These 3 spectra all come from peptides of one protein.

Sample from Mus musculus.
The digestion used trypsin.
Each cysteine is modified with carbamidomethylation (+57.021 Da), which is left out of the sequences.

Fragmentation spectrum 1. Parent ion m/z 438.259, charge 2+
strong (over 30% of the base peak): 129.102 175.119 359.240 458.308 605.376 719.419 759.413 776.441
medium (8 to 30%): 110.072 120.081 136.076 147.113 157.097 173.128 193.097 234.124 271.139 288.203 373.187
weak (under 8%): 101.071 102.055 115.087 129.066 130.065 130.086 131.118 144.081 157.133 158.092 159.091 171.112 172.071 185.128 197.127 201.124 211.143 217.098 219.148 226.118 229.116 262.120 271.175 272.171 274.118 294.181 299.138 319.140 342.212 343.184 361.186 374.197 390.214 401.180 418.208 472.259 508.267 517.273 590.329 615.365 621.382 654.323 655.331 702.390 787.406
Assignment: VGNFVALR
Confidence in the match: 99%
Could also be: none
Labelled peaks: 120.081 is immonium F, 129.102 is a2, 157.097 is b2, 157.133 is int. AL-CO, 158.092 is y1-NH3, 171.112 is int. VA, 172.071 is int. GN, 175.119 is y1, 185.128 is int. AL, 234.124 is int. NF-CO, 262.120 is int. NF, 271.139 is b3, 271.175 is y2-NH3, 288.203 is y2, 319.140 is int. GNF, 342.212 is y3-NH3, 359.240 is y3, 361.186 is int. NFV, 390.214 is a4, 401.180 is b4-NH3, 418.208 is b4, 458.308 is y4, 517.273 is b5, 605.376 is y5, 702.390 is y6-NH3, 719.419 is y6, 759.413 is y7-NH3, 776.441 is y7

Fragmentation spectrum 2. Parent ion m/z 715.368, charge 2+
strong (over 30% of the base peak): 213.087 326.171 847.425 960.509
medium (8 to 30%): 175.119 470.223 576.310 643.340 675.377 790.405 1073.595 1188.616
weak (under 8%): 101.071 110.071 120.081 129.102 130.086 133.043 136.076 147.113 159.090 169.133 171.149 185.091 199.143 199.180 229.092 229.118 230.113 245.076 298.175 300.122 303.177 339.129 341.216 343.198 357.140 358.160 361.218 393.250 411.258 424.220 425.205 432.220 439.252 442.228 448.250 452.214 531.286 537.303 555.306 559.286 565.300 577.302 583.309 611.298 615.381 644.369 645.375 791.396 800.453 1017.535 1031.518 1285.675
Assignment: GSPDLLGDVQSSVR
Confidence in the match: 99%
Could also be: none
Labelled peaks: 101.071 is immonium Q, 175.119 is y1, 185.091 is int. SP, 213.087 is int. PD, 229.118 is int. DL, 326.171 is int. PDL, 339.129 is b4-H2O, 357.140 is b4, 361.218 is y3, 424.220 is y8++, 439.252 is int. PDLL, 442.228 is a5, 448.250 is y4, 452.214 is b5-H2O, 470.223 is b5, 537.303 is y10++, 559.286 is y5-NH3, 565.300 is b6-H2O, 576.310 is y5, 583.309 is b6, 611.298 is int. PDLLGD, 643.340 is y12++, 675.377 is y6, 790.405 is y7, 847.425 is y8, 960.509 is y9, 1073.595 is y10, 1188.616 is y11, 1285.675 is y12
Probably co-isolated: VVAPTISSPVCQEQLVEAGR, 3+, precursor 714.04. Ions: 199.143 is b2, 303.177 is y3, 432.220 is y4, 531.286 is y5, 644.369 is y6

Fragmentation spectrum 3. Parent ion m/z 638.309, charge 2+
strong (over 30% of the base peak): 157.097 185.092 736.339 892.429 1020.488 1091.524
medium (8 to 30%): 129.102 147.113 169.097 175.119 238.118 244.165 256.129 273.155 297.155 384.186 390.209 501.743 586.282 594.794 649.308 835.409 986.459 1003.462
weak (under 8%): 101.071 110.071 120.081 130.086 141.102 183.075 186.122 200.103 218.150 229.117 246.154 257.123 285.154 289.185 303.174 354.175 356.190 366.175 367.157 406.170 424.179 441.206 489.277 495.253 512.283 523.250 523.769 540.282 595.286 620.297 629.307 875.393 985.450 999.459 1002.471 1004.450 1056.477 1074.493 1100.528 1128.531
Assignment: SPAQGVSCVSQR
Confidence in the match: 99%
Could also be: none
Labelled peaks: 101.071 is immonium Q, 141.102 is int. PA-CO, 157.097 is a2, 169.097 is int. PA, 175.119 is y1, 185.092 is b2, 200.103 is int. AQ, 238.118 is b3-H2O, 256.129 is b3, 257.123 is int. AQG, 285.154 is int. QGV, 297.155 is int. PAQ, 303.174 is y2, 354.175 is int. PAQG, 356.190 is a4, 366.175 is b4-H2O, 367.157 is b4-NH3, 384.186 is b4, 390.209 is y3, 424.179 is b5-NH3, 441.206 is b5, 489.277 is y4, 501.743 is y9-H2O++, 512.283 is a6, 523.250 is b6-NH3, 540.282 is b6, 586.282 is y11-NH3++, 594.794 is y11++, 629.307 is parent-H2O++, 649.308 is y5, 736.339 is y6, 835.409 is y7, 892.429 is y8, 1002.471 is y9-H2O, 1003.462 is y9-NH3, 1020.488 is y9, 1074.493 is y10-NH3, 1091.524 is y10

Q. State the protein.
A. Integrin alpha-D (Itgad, Q3V0T4).

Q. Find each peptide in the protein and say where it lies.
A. VGNFVALR (324-331), GSPDLLGDVQSSVR (669-682), SPAQGVSCVSQR (993-1004).

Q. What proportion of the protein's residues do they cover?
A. 34 of 1168 amino acid residues (3%).